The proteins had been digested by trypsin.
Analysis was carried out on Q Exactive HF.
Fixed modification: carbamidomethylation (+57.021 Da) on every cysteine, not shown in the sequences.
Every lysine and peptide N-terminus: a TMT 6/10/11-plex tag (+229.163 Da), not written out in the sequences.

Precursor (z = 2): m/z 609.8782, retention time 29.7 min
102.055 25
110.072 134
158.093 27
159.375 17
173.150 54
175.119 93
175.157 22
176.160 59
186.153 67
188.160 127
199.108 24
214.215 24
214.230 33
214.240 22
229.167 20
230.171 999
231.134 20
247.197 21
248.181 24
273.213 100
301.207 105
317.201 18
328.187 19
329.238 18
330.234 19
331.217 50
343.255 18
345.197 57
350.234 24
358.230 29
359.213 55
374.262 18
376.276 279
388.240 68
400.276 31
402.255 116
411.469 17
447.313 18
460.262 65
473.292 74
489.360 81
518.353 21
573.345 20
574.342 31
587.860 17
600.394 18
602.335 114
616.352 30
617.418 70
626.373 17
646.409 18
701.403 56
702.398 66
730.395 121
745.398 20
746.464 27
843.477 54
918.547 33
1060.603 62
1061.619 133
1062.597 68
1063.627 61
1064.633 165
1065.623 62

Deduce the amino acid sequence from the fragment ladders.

Taking the precursor at m/z 609.8782 with its charge of 2+, we get a neutral mass of 1217.742 Da.

y-ion series, C-terminus onward, starting at 19.018 (water plus a proton):
y1 376.276: +357.258 = K(+229.16)
y2 489.360: +113.084 = L/I
y3 617.418: +128.058 = Q
y4 746.464: +129.046 = E
y6 918.547: +172.083 = a gap that fits A + T (order open)
Mass difference, last y ion to MH+: 300.20 = A with the terminal +229.16

Beginning at a proton (1.007), read the b ions from the N-terminus:
b1 301.207: +300.200 = A with the terminal +229.16
b2 402.255: +101.048 = T
b3 473.292: +71.037 = A
b4 602.335: +129.043 = E
b5 730.395: +128.060 = Q
b6 843.477: +113.082 = L/I
What remains between the final b ion and the whole peptide (MH+, less water)? 357.26 = K(+229.16)

Match: ATAEQLK, calculated mass 1217.739 Da. Telling L from I takes more than these masses.

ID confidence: 99%
Ions assigned:
| m/z | ion |
|---|---|
| 102.055 | immonium E |
| 230.171 | whole tag |
| 273.213 | a1 |
| 301.207 | b1 |
| 374.262 | a2 |
| 376.276 | y1 |
| 402.255 | b2 |
| 473.292 | b3 |
| 489.360 | y2 |
| 574.342 | a4 |
| 600.394 | y3-NH3 |
| 602.335 | b4 |
| 617.418 | y3 |
| 702.398 | a5 |
| 730.395 | b5 |
| 746.464 | y4 |
| 843.477 | b6 |
| 918.547 | y6 |